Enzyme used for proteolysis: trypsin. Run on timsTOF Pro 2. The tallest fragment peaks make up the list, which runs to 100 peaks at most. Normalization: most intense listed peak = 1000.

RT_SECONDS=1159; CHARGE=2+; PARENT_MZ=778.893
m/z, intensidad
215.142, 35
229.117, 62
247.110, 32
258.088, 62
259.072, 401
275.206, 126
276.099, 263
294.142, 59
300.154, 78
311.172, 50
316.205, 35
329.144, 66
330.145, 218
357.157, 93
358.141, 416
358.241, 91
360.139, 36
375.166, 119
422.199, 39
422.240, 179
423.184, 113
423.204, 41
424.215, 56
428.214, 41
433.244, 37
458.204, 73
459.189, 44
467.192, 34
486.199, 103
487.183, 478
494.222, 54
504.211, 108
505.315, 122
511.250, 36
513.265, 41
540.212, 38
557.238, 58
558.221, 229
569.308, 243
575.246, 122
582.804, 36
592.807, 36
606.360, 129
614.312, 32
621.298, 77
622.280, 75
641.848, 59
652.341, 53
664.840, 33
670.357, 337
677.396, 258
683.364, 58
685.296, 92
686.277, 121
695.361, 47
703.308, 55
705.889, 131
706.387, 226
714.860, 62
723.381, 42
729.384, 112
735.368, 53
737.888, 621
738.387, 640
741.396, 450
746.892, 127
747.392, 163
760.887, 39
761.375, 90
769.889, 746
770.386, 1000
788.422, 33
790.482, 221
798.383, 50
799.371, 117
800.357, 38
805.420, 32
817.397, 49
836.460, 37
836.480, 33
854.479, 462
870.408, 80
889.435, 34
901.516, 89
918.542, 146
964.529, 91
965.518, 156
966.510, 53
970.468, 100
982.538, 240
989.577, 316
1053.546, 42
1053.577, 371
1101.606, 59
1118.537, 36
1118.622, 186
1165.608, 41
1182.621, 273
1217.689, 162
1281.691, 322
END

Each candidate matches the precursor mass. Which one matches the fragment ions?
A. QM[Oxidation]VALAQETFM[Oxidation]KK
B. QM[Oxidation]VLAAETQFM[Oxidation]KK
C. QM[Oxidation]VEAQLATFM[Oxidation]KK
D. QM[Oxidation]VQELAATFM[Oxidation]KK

Candidate C: QM[Oxidation]VEAQLATFM[Oxidation]KK.

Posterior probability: 99%
Assignments: 229.117 -> VE internal | 247.110 -> M[Oxidation]V internal | 258.088 -> b2-H2O | 259.072 -> b2-NH3 | 275.206 -> y2 | 276.099 -> b2 | 300.154 -> VEA internal | 311.172 -> b3-CH4SO | 329.144 -> EAQ internal | 357.157 -> b3-H2O | 358.141 -> b3-NH3 | 375.166 -> b3 | 422.240 -> y3 | 423.204 -> FM[Oxidation]K internal | 428.214 -> VEAQ internal | 433.244 -> LATF internal | 467.192 -> ATFM[Oxidation] internal | 486.199 -> b4-H2O | 487.183 -> b4-NH3 | 504.211 -> b4 | 505.315 -> y4-CH4SO | 511.250 -> b5-CH4SO | 557.238 -> b5-H2O | 558.221 -> b5-NH3 | 569.308 -> y4 | 575.246 -> b5 | 582.804 -> y10-H2O 2+ | 606.360 -> y5-CH4SO | 652.341 -> y5-H2O | 670.357 -> y5 | 677.396 -> y6-CH4SO | 685.296 -> b6-H2O | 686.277 -> b6-NH3 | 703.308 -> b6 | 714.860 -> y12 2+ | 723.381 -> y6-H2O | 741.396 -> y6 | 746.892 -> p-CH4SO 2+ | 747.392 -> p-CH4SO 2+ isotope | 769.889 -> p-H2O 2+ | 770.386 -> p-NH3 2+ | 790.482 -> y7-CH4SO | 798.383 -> b7-H2O | 799.371 -> b7-NH3 | 836.460 -> y7-H2O | 854.479 -> y7 | 870.408 -> b8-NH3 | 918.542 -> y8-CH4SO | 964.529 -> y8-H2O | 965.518 -> y8-NH3 | 970.468 -> b9-H2O | 982.538 -> y8 | 989.577 -> y9-CH4SO | 1053.577 -> y9 | 1118.537 -> b10-NH3 | 1118.622 -> y10-CH4SO | 1165.608 -> y10-NH3 | 1182.621 -> y10 | 1217.689 -> y11-CH4SO | 1281.691 -> y11